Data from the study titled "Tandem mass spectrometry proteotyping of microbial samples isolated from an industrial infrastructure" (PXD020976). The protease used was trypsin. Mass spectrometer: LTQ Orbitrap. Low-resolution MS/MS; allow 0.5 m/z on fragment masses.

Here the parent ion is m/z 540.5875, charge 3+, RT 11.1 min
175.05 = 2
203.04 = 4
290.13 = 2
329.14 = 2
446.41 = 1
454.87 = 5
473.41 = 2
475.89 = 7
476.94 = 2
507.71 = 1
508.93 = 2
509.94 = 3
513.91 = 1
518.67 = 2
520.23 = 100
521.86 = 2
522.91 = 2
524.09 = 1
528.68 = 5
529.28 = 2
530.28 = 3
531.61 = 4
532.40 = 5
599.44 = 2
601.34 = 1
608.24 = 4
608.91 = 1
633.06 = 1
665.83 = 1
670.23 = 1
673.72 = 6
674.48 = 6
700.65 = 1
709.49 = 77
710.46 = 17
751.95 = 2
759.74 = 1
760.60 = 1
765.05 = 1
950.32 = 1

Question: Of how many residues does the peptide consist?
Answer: Residue count: 14.

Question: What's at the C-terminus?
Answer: Arginine [R].

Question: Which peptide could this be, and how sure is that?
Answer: TTAMQHPSYALEDR
ID confidence: confident, 99%

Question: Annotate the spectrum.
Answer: b2 at 203.04, y2 at 290.13, y8^2 at 475.89, y4 at 532.40, y10-H2O^2 at 599.44, y10^2 at 608.24, y11^2 at 673.72, y12^2 at 709.49

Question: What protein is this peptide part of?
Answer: ornithine aminotransferase (rocD, A0A2N4TVC5, Ralstonia pickettii), residues 2 to 15; the same sequence is also encoded elsewhere (other genes: 1).